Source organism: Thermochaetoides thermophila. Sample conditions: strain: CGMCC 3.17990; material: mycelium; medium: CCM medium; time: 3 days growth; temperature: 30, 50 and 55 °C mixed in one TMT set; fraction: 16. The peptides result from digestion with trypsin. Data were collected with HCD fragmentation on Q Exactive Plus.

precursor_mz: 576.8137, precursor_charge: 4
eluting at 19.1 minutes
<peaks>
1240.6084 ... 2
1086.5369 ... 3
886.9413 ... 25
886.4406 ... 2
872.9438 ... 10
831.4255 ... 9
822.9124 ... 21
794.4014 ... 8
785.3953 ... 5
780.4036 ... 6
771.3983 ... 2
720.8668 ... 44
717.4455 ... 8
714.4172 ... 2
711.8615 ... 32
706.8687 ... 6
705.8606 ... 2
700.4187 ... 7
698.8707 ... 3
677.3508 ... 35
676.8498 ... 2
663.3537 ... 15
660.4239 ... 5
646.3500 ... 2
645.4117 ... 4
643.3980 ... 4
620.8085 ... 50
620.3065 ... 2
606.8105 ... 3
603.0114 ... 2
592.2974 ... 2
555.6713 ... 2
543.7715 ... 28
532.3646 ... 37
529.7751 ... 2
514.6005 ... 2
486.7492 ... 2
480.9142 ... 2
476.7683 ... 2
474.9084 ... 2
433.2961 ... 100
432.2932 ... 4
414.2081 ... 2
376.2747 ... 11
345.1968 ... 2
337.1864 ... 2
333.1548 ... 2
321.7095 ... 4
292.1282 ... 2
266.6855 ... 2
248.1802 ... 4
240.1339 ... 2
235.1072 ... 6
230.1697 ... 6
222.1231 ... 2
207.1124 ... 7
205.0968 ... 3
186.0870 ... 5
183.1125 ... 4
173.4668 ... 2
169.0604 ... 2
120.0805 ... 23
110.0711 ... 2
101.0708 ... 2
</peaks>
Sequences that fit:
- [TMT6plex]-DNVREENPGISFGQVGK[TMT6plex]	0.99
Monoisotopic mass: 2303.2276 Da
Backbone bonds with an ion: 12 of 16
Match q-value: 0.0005
From protein: Non-histone chromosomal protein 6 (CTHT_0010300, G0S0K1)
Residues: 41-57
Species: Chaetomium thermophilum
Precursor neutral mass: 2303.226 Da
Ions assigned:
433.2961  y2
620.8085  b9^2
720.8668  b11^2
532.3646  y3
677.3508  b10^2
711.8615  b11-18^2
543.7715  b7^2
886.9413  b14^2
120.0805  imm F
822.9124  b13^2
376.2747  y1
794.4014  b12^2
717.4455  y5
700.4187  y5-17
207.1124  internal SF-28
230.1697  tag ion
235.1072  internal SF
186.0870  internal GQ
785.3953  b12-18^2
660.4239  y4
643.3980  y4-17
205.0968  internal FG
1086.5369  b7
486.7492  b6^2
266.6855  y3^2
1240.6084  b9
345.1968  b1
333.1548  internal FGQ
101.0708  imm Q
292.1282  internal SFG
592.2974  b8^2